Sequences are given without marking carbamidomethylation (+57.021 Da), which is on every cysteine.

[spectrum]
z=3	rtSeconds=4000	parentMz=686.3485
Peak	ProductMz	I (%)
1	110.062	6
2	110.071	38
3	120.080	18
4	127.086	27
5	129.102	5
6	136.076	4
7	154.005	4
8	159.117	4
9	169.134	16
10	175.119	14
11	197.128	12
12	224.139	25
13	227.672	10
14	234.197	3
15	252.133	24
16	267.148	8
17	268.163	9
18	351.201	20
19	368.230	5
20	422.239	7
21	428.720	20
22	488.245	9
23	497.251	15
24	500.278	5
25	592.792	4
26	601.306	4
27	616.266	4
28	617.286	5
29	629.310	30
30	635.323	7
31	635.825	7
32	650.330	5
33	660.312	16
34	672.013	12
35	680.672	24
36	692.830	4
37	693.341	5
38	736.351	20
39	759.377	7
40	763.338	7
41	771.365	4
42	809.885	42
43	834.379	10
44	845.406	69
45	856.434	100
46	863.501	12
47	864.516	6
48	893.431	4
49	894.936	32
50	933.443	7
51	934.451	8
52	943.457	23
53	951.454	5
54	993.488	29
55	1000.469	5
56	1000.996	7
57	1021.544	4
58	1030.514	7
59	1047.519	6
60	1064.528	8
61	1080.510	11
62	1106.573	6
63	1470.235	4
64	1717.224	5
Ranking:
* (+43.01)-KPVAFSDYIHPVCLPDR - 0.50
* K(+43.01)PVAFSDYIHPVCLPDR - 0.40
The fragments leave the site open.
Source protein: Prothrombin (F2, P00734); Position in protein: 470-486; Taxon: Homo sapiens; Observed mass: 2056.024 Da
Peak assignments (best match): 175.12 -> y1 | 500.28 -> y4 | 660.31 -> y5 | 759.38 -> y6 | 856.43 -> y7 | 428.72 -> y7^2 | 993.49 -> y8 | 497.25 -> y8^2 | 1106.57 -> y9 | 635.32 -> y10^2 | 692.83 -> y11^2 | 736.35 -> y12^2 | 809.89 -> y13^2 | 845.41 -> y14^2 | 894.94 -> y15^2 | 943.46 -> y16^2 | 629.31 -> y16^3 | 368.23 -> b3 | 951.45 -> b8 | 1064.53 -> b9 | 601.31 -> b10^2 | 488.25 -> y8-H2O^2 | 934.45 -> y16-H2O^2 | 252.13 -> b2-NH3 | 351.20 -> b3-NH3 | 422.24 -> b4-NH3 | 771.37 -> b7-NH3 | 933.44 -> b8-H2O | 1047.52 -> b9-NH3 | 592.79 -> b10-NH3^2 | 680.67 -> p-NH3^3 | 169.13 -> int(PV-CO) | 197.13 -> int(PV) | 268.16 -> int(PVA) | 110.07 -> imm(H) | 120.08 -> imm(F) | 136.08 -> imm(Y) | 635.83 -> y10^2 M+1

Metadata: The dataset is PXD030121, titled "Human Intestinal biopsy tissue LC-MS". The biological material was derived from Homo sapiens. Conditions of this sample: material: colon biopsy tissue; clinical group: severe ulcerative colitis; treatment: none (no infliximab history). Protein digestion was performed with trypsin. Instrument used: Orbitrap Exploris 480. Fragmentation used: HCD.